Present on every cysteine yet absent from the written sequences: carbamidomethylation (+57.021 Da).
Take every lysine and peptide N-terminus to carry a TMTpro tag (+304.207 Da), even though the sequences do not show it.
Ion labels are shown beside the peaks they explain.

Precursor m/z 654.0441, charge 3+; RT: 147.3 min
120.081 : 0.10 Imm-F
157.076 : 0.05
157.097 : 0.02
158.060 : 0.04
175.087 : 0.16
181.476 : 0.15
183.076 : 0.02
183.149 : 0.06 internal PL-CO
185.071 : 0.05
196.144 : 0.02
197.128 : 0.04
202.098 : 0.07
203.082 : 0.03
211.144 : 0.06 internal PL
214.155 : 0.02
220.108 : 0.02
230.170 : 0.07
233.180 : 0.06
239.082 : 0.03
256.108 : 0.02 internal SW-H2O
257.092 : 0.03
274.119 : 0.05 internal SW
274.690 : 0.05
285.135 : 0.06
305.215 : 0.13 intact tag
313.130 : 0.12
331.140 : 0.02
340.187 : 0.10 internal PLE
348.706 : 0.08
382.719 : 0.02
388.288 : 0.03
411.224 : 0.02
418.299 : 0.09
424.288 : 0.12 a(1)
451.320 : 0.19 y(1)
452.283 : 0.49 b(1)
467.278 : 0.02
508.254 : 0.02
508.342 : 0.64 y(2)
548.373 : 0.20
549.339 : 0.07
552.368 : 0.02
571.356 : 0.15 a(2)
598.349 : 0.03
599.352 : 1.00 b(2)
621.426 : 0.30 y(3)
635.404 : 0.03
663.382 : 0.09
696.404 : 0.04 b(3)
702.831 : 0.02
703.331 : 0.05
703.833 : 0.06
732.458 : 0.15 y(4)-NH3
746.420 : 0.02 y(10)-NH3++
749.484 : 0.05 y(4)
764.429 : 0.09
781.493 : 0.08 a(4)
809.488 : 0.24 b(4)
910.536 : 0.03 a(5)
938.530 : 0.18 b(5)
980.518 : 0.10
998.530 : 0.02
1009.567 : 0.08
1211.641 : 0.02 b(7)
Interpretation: FFPLESWQIGK
Confidence: 0.99
Modifications: only the fixed ones
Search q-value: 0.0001
Organism: Homo sapiens

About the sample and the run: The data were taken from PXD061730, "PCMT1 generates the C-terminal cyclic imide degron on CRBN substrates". The study's record names Homo sapiens and Mus musculus. The sample: run type: fraction series; material: hippocampus; tmt channels: wild type and Crbn knockout mice (4 each); fraction: 14. Enzyme used for proteolysis: trypsin. Mass spectrometer Orbitrap Eclipse, fragmentation HCD.